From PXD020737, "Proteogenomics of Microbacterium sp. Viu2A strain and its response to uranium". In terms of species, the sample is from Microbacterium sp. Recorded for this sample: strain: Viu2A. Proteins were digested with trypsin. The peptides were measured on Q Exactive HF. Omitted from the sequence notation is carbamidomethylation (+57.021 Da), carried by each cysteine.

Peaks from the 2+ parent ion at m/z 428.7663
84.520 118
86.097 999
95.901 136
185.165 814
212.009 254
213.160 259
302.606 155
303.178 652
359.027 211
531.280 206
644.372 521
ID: LVLLDQR
Reliability: 0.95
PTMs: none; Formula: C38H69N11O11; Bonds covered: 3 of 6; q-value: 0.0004; Precursor neutral mass: 855.518 Da; Order not fixed by the main ion series: L1-V2, L4-D5, Q6-R7
Peak labels:
84.520 118 ?
86.097 999 imm(L/I)
95.901 136 ?
185.165 814 a2
212.009 254 ?
213.160 259 b2
302.606 155 ?
303.178 652 y2
359.027 211 ?
531.280 206 y4
644.372 521 y5